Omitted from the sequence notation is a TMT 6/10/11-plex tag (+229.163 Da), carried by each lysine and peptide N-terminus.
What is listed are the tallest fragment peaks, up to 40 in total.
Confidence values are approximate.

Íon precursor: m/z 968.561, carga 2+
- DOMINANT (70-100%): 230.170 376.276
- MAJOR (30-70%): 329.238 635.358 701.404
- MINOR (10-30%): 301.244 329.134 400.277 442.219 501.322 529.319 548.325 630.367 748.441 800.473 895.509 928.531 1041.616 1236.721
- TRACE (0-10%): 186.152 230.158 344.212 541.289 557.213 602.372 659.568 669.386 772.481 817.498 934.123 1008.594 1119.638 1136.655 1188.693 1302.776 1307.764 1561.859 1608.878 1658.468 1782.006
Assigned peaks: 230.170: cleaved tag, 301.244: a1, 329.238: b1, 376.276: y1, 400.277: b2, 501.322: a3, 529.319: b3, 548.325: y3, 602.372: a4, 630.367: b4, 635.358: y4, 701.404: b5, 748.441: y5, 772.481: a6, 800.473: b6, 895.509: y6, 928.531: b7, 1008.594: y7, 1041.616: b8, 1136.655: y8, 1188.693: b9
Best match: VAETAVQLFISGDK (confidence 0.99)
Modifications: only the fixed ones | Share of listed intensity explained: 80% | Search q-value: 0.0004 | Precursor neutral mass: 1935.107 Da

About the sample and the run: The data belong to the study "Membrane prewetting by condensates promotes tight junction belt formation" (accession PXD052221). The sample was sourced from Canis lupus familiaris. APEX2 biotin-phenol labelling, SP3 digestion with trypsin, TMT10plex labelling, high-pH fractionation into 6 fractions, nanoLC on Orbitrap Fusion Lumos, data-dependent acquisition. Enzymatic digestion was performed using trypsin. Spectrometer: Orbitrap Fusion Lumos.